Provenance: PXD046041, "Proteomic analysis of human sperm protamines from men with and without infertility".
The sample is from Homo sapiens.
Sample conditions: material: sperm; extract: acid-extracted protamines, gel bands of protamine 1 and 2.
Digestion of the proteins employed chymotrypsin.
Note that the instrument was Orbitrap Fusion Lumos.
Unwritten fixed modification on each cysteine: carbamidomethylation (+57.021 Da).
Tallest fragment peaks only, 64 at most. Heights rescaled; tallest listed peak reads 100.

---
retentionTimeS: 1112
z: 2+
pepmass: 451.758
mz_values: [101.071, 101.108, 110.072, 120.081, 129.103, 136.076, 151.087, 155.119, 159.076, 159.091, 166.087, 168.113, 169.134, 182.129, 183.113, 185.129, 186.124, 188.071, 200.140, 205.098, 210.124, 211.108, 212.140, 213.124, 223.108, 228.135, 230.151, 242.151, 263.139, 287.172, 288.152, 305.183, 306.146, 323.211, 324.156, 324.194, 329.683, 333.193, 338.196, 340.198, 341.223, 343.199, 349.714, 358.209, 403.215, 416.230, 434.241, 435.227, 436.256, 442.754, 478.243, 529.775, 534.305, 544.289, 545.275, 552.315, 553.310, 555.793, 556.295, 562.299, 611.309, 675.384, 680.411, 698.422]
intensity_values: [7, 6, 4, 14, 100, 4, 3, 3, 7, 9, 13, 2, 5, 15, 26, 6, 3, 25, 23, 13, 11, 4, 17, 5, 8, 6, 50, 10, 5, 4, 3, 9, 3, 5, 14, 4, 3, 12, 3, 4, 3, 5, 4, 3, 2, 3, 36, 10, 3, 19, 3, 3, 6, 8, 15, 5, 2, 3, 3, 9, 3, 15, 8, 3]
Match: QVLQTKW
Reliability: 0.99
Mods: none
Molecular formula: C42H67N11O11
Calculated monoisotopic mass: 901.5022 Da
Explained intensity: 38%
Cleavages seen: 5 of 6
Precursor neutral mass: 901.501 Da
Residues whose order the peaks leave open: Q1-V2
Matched peaks: [(205.098, "y1+"), (333.193, "y2+"), (434.241, "y3+"), (562.299, "y4+"), (675.384, "y5+"), (338.196, "y5++"), (228.135, "b2+"), (341.223, "b3+"), (698.422, "b6+"), (349.714, "b6++"), (416.230, "y3-H2O+"), (544.289, "y4-H2O+"), (545.275, "y4-NH3+"), (329.683, "y5-NH3++"), (210.124, "b2-H2O+"), (211.108, "b2-NH3+"), (323.211, "b3-H2O+"), (324.194, "b3-NH3+"), (552.315, "b5-H2O+"), (680.411, "b6-H2O+"), (101.071, "a1+"), (200.140, "a2+"), (442.754, "precursor-H2O++"), (340.198, "internal QTK-H2O"), (343.199, "internal LQT"), (358.209, "internal QTK"), (101.108, "K immonium"), (159.091, "W immonium")]